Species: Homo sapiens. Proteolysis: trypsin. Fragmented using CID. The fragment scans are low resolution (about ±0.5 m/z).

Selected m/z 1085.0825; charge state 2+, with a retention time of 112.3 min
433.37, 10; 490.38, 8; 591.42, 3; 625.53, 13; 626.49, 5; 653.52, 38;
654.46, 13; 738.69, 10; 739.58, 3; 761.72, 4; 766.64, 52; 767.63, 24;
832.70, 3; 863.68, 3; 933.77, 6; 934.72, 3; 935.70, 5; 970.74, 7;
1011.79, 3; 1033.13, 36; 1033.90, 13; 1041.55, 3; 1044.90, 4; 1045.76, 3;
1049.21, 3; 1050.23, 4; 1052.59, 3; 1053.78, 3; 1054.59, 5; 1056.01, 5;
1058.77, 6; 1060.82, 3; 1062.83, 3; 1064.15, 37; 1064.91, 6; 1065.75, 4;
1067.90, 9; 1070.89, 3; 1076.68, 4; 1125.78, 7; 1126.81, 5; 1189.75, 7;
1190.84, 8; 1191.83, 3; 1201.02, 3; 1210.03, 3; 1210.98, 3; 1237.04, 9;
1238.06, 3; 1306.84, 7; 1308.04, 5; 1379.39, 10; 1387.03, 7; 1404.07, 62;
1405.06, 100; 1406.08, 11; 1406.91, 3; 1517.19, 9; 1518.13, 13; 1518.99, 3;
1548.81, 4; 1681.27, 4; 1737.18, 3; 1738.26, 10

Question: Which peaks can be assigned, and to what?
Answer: 1404.07 is y13, 766.64 is b4, 653.52 is b3, 767.63 is b4 M+1, 625.53 is a3, 654.46 is b3 M+1, 433.37 is b1, 738.69 is a4, 1237.04 is b8, 1517.19 is y14, 490.38 is b2, 1306.84 is y12, 933.77 is y9, 1308.04 is y12 M+1, 761.72 is y7, 934.72 is y9 M+1, 1737.18 is y16, 1238.06 is b8 M+1, 832.70 is y8, 863.68 is b5, 1062.83 is y10-H2O, 591.42 is y5

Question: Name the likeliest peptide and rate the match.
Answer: [+304.2071]-QGYLPPEFTAGLSSELR (0.99)

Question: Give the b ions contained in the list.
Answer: b1, b2, b3, b4, b5 and b8.